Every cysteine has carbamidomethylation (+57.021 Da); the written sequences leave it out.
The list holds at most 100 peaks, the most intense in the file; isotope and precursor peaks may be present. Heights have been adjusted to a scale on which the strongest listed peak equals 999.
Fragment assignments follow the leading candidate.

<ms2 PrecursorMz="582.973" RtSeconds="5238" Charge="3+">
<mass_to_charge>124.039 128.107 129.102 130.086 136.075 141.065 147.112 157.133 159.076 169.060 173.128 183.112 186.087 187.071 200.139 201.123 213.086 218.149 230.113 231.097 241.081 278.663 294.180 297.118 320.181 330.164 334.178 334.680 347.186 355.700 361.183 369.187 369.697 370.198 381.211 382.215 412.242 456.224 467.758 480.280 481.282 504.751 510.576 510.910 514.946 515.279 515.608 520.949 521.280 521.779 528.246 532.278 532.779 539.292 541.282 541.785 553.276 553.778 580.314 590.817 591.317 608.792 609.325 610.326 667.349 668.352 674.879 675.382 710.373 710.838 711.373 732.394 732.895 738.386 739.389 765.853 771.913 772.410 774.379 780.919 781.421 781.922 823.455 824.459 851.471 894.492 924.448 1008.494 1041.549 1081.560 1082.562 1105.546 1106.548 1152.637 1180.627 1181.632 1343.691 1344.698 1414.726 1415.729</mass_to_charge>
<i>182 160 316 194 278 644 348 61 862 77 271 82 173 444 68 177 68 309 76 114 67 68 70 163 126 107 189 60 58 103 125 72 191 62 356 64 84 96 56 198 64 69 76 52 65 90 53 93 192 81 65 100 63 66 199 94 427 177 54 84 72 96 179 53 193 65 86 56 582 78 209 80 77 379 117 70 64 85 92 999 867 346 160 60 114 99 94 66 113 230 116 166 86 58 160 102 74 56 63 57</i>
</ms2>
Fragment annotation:
mz,ion
147.112,y(1) +K
218.149,y(2) +A
381.211,y(3) +Y
480.280,y(4) +V
609.325,y(5) +E
710.373,y(6) +T
823.455,y(7) +L
894.492,y(8) +A
674.879,y(12) 2+
732.394,y(13) 2+ +D
780.919,y(14) 2+ +P
520.949,y(14) 3+
187.071,b(2) +GE
924.448,b(9)
129.102,y(1)-H2O
130.086,y(1)-NH3
200.139,y(2)-H2O
201.123,y(2)-NH3
771.913,y(14)-H2O 2+
772.410,y(14)-NH3 2+
169.060,b(2)-H2O
159.076,a(2)
186.087,internal GQ
213.086,internal PD
231.097,internal TE
330.164,internal TEV
369.187,internal PDR
539.292,internal PDRLG
667.349,internal PDRLGQ
136.075,immonium Y
382.215,y(3) isotope
481.282,y(4) isotope
610.326,y(5) isotope
668.352,internal PDRLGQ isotope
675.382,y(12) 2+ isotope
711.373,y(6) isotope
732.895,y(13) 2+ isotope
781.421,y(14) 2+ isotope
781.922,y(14) 2+ 2nd isotope
824.459,y(7) isotope
Interpretation: GEPDRLGQALTEVYAK
Estimated confidence: almost certain, 99%
PTMs: none; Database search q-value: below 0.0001; Order not shown by the fragments: G1-E2, R5-Q8
Further peaks fit a co-eluting peptide: VTQGQEPPHFVSM(ox)FK (3+, m/z 583.29): y(2) 294.180, y(4) 528.246, y(6) 774.379, y(8) 1008.494, y(9) 1105.546

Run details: The sample comes from Sparus aurata. Recorded for this sample: material: skin mucus; treatment: hypoxia. Proteins were subjected to digestion with trypsin. MS/MS acquired on Q Exactive.